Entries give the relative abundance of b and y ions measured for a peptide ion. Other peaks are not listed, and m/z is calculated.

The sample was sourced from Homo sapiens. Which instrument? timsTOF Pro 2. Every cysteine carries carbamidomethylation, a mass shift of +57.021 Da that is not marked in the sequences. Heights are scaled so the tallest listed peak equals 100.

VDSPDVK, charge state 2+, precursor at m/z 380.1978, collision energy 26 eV
246.181 59 = y2
302.135 31 = b3
361.208 31 = y3
399.187 49 = b4
458.261 77 = y4
514.214 50 = b5
545.293 79 = y5
660.320 100 = y6

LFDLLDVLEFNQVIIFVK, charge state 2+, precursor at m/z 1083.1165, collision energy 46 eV
246.181 26 = y2
261.160 52 = b2
376.187 64 = b3
393.250 90 = y3
489.271 53 = b4
506.334 100 = y4
602.355 68 = b5
619.418 59 = y5
717.382 81 = b6
718.486 32 = y6
816.450 54 = b7
846.545 11 = y7
929.534 24 = b8
960.588 30 = y8
1058.577 20 = b9
1107.656 64 = y9
1236.699 20 = y10
1349.783 11 = y11

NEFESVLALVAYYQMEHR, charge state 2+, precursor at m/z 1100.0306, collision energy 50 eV
312.178 56 = y2
391.161 78 = b3
441.220 100 = y3
607.236 61 = b5
1196.552 20 = y9

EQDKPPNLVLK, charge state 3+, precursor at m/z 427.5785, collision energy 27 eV
260.197 100 = y2
359.265 37 = y3
390.753 89 = y7++
472.349 75 = y4
512.313 77 = y9++
576.343 57 = y10++
586.392 86 = y5
683.445 72 = y6
780.498 80 = y7
922.463 17 = b8

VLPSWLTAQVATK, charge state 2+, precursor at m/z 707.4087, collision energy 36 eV
319.198 86 = y3
397.245 94 = b4
418.266 61 = y4
546.325 51 = y5
583.324 88 = b5
617.362 100 = y6
718.409 100 = y7
797.456 92 = b7
831.493 53 = y8
1017.573 20 = y9
1201.658 24 = y11

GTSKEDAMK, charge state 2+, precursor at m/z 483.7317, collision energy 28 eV
278.153 100 = y2
349.190 24 = y3
503.246 56 = b5
593.260 49 = y5
689.310 64 = b7
721.355 22 = y6
808.387 98 = y7
820.351 89 = b8

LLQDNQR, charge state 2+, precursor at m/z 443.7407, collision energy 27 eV
303.178 12 = y2
417.220 32 = y3
470.261 12 = b4
532.247 95 = y4
584.304 20 = b5
660.306 100 = y5
773.390 45 = y6

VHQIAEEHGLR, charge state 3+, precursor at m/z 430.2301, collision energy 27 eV
237.135 48 = b2
241.645 34 = y4++
288.203 23 = y2
306.167 26 = y5++
345.224 96 = y3
365.193 24 = b3
370.688 35 = y6++
406.206 85 = y7++
462.749 62 = y8++
478.277 15 = b4
482.283 50 = y4
526.778 60 = y9++
549.314 31 = b5
595.307 48 = y10++
611.326 63 = y5
678.357 13 = b6
740.369 75 = y6
811.406 100 = y7
924.490 14 = y8
1052.548 22 = y9